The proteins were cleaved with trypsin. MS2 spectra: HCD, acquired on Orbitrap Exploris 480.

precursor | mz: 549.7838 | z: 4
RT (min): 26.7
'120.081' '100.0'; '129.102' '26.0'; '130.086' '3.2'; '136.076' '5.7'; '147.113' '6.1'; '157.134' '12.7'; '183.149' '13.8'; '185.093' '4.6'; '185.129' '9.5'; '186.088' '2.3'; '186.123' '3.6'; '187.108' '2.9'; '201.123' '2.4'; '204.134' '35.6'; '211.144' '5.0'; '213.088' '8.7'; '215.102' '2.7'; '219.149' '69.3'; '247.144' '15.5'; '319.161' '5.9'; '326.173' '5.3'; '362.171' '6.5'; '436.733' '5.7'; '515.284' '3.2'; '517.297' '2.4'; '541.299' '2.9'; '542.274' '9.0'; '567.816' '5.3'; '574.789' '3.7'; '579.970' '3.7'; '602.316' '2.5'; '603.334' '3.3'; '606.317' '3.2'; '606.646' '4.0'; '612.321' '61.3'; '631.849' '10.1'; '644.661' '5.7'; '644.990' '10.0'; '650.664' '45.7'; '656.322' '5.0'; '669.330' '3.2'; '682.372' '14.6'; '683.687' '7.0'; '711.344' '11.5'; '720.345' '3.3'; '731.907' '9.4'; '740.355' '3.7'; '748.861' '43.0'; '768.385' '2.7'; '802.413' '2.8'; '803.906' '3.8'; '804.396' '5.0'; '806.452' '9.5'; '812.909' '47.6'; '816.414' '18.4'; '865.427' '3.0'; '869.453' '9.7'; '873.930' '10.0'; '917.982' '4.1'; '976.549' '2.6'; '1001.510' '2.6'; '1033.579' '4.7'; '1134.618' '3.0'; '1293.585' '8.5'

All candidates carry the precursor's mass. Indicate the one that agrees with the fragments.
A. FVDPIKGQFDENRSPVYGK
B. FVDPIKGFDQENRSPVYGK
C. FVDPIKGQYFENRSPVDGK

FVDPIKGQYFENRSPVDGK, option C. Matched b and y ions per candidate: 16 for A, 15 for B and 21 for C.

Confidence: 99%
Peak annotations:
120.081,immonium F
129.102,y1-H2O
130.086,y1-NH3
136.076,immonium Y
147.113,y1
183.149,internal PI-CO
185.093,internal SP
186.088,internal GQ
186.123,y2-H2O
187.108,y2-NH3
204.134,y2
211.144,internal PI
213.088,internal DP
215.102,internal VD
219.149,a2
247.144,b2
319.161,y3
326.173,internal DPI
362.171,b3
436.733,y8 2+
515.284,y5
542.274,y14 3+
574.789,y10 2+
579.970,y15 3+
602.316,y6
612.321,y16 3+
650.664,y17 3+
656.322,y11 2+
683.687,y18 3+
711.344,b12-NH3 2+
720.345,y12 2+
740.355,y13-NH3 2+
748.861,y13 2+
803.906,y14-H2O 2+
804.396,y14-NH3 2+
812.909,y14 2+
869.453,y15 2+
917.982,y16 2+
1001.510,y9